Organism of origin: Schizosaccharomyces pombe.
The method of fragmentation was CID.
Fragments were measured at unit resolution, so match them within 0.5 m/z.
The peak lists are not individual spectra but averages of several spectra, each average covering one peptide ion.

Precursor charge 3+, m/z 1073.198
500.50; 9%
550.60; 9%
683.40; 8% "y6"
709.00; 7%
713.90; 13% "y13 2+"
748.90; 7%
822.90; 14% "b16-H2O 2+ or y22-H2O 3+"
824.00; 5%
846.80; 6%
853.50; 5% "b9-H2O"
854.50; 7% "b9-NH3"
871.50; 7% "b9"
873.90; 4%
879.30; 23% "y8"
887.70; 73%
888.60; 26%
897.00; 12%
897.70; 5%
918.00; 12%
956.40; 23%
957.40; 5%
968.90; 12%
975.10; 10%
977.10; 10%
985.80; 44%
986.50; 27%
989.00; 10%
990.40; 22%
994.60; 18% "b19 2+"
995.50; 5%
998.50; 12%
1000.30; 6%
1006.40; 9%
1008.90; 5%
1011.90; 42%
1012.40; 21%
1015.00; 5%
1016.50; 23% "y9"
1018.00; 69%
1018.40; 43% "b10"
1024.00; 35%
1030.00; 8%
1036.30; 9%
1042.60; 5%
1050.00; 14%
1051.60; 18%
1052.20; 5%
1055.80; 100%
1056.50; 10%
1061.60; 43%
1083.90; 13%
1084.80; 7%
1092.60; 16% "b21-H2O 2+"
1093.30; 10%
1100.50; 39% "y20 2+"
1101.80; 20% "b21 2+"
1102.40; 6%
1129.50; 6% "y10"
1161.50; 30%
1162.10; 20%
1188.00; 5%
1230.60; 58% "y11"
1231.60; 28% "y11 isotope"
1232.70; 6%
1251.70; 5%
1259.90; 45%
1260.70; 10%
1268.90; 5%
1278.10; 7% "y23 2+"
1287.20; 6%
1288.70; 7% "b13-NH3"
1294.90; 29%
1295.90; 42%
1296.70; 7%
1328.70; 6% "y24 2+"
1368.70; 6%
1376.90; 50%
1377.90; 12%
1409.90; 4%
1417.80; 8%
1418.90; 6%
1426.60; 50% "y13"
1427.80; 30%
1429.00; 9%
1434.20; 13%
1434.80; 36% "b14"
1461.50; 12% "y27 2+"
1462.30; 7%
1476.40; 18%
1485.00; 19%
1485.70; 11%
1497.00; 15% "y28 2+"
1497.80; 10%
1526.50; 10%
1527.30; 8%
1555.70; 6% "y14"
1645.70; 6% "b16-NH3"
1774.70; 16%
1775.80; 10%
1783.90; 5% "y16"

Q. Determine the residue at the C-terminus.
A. L/I (leucine or isoleucine).

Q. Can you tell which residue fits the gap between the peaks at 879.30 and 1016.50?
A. The distance between the peaks is 137.20, which fits the residue mass of histidine (H), 137.06.

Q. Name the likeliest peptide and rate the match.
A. QPAPPATAHFVSTENNEPVTLHPVAYDTTI (99%)

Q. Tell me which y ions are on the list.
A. y6, y8, y9, y10, y11, y13, y14, y16, y20, y23, y24, y27 and y28.

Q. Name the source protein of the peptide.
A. Large ribosomal subunit protein eL21B (rpl2102, O42706), residues 131 to 160.